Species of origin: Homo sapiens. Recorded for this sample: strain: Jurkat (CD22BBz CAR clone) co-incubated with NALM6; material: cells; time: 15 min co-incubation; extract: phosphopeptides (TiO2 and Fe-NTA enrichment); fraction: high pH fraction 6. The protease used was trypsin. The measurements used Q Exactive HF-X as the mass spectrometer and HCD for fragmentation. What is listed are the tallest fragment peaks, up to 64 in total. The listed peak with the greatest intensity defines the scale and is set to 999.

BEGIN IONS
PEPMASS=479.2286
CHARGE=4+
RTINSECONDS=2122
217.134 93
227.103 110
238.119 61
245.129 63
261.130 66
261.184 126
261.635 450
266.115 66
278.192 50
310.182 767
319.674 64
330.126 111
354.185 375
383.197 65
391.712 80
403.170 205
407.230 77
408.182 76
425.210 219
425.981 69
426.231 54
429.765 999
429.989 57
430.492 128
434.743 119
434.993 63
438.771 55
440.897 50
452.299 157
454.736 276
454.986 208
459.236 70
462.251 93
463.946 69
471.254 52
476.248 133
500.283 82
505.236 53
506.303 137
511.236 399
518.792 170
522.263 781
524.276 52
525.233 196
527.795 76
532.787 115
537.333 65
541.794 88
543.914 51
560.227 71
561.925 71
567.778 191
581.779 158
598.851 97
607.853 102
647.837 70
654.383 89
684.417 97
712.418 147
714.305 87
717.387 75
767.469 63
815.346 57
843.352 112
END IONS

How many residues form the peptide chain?
14 residues.

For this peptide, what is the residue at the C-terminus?
It is arginine (R).

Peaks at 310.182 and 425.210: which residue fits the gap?
The spacing of 115.028 matches aspartate (D), whose residue mass is 115.027.

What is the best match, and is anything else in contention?
DR[Label:13C(6)]ES[Phospho]R[Label:13C(6)]S[Phospho]PFLK[Label:2H(4)]PDER[Label:13C(6)]
Estimated probability: 99%

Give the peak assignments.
{"261.130": "b2-NH3", "261.635": "y4^2", "310.182": "y2", "319.674": "b5-H3PO4^2", "403.170": "b6-H3PO4^2", "408.182": "y3-NH3", "425.210": "y3", "454.736": "p-H3PO4^4", "454.986": "p-H3PO4^4 isotope", "505.236": "y4-NH3", "506.303": "y8^2", "522.263": "y4", "525.233": "b8-H3PO4^2", "581.779": "b9-H3PO4^2", "647.837": "b10-H3PO4^2", "654.383": "y5", "767.469": "y6"}

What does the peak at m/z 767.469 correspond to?
The peak at m/z 767.469 comes from y6, that is, the last 6 residues (LKPDER), charge 1+.

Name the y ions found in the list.
y2, y3, y4, y5, y6 and y8.

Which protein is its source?
Splicing factor, arginine/serine-rich 19 (SCAF1, Q9H7N4), residues 869 to 882.